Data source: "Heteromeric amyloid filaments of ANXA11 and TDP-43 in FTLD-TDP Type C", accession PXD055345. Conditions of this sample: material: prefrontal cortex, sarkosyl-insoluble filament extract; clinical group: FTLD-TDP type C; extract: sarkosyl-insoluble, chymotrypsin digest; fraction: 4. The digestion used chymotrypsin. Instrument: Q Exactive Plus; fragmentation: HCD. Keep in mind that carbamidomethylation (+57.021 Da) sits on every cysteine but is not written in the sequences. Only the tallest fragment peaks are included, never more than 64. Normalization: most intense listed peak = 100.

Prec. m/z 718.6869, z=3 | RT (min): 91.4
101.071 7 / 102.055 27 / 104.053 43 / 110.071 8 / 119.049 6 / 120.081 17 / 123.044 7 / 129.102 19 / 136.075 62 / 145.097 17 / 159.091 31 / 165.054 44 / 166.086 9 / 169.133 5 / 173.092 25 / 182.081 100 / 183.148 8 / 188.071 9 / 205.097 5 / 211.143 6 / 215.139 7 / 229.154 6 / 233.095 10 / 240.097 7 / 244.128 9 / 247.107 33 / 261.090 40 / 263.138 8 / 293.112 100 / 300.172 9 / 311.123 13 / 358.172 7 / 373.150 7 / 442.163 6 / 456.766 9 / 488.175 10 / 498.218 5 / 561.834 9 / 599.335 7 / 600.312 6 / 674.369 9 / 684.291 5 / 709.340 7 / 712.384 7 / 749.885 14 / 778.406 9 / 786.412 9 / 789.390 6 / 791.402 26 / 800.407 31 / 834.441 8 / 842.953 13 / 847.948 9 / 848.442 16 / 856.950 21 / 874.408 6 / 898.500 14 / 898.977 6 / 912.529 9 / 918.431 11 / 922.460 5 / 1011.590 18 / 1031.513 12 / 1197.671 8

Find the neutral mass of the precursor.
With 1.00728 as the proton mass, (m/z − 1.00728) × 3 = 2153.039 Da.

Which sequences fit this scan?
TAANKNKGIIWGEDTLMEY
Estimated confidence: confident, 99%

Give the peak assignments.
m/z 102.06: imm(E)
m/z 104.05: imm(M)
m/z 136.08: imm(Y)
m/z 145.10: a2+
m/z 159.09: imm(W)
m/z 173.09: b2+
m/z 182.08: y1+
m/z 215.14: internal TL
m/z 233.10: internal ME-CO
m/z 244.13: b3+
m/z 261.09: internal ME
m/z 293.11: y2-H2O+
m/z 300.17: internal IW
m/z 311.12: y2+
m/z 358.17: b4+
m/z 373.15: internal WGE
m/z 442.16: y3+
m/z 488.18: internal WGED
m/z 599.34: b11++
m/z 600.31: b6+
m/z 749.89: b14++
m/z 791.40: b15-H2O++
m/z 800.41: b15++
m/z 847.95: b16-H2O++
m/z 848.44: b16-NH3++
m/z 856.95: b16++
m/z 898.50: b9+
m/z 1011.59: b10+
m/z 1197.67: b11+

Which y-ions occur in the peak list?
y1, y2 and y3.